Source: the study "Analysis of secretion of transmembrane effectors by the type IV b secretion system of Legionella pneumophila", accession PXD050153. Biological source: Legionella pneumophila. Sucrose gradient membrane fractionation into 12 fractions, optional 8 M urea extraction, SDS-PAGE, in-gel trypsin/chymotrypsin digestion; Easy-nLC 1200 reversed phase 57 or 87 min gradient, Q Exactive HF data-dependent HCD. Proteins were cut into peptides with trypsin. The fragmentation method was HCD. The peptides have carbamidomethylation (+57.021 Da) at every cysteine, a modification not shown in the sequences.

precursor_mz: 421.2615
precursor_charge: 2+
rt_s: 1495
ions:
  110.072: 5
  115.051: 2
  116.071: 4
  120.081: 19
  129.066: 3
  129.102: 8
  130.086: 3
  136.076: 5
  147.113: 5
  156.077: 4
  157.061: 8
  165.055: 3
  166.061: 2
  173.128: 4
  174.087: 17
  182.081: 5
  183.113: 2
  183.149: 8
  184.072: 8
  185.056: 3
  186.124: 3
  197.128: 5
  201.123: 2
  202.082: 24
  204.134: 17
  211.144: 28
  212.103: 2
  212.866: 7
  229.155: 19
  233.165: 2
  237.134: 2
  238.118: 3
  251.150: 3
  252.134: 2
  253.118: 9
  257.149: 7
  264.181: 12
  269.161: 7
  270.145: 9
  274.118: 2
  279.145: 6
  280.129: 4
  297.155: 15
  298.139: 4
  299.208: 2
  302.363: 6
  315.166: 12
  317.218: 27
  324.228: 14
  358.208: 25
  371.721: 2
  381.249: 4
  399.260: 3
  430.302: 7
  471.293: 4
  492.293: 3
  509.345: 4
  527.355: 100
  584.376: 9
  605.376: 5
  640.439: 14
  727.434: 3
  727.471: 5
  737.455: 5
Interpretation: NSIPLIGK
ID confidence: confident, 99%
Next best: -
Modified residues: none
Elemental formula: C38H68N10O11
Explained intensity: 61%
Specificity: one end was not made by the enzyme
Residues whose order the peaks leave open: none
Identified fragments:
m/z 147.113: y1 +K
m/z 204.134: y2 +G
m/z 317.218: y3 +I
m/z 430.302: y4 +L
m/z 527.355: y5 +P
m/z 264.181: y5²⁺
m/z 640.439: y6 +I
m/z 727.471: y7 +S
m/z 202.082: b2 +NS
m/z 315.166: b3 +I
m/z 129.102: y1-H2O
m/z 130.086: y1-NH3
m/z 186.124: y2-H2O
m/z 299.208: y3-H2O
m/z 184.072: b2-H2O
m/z 185.056: b2-NH3
m/z 297.155: b3-H2O
m/z 298.139: b3-NH3
m/z 174.087: a2
m/z 173.128: SI-CO internal
m/z 183.113: SI-H2O internal
m/z 183.149: IP-CO internal
m/z 201.123: SI internal
m/z 211.144: IP internal
m/z 324.228: IPL internal
m/z 381.249: PLIG internal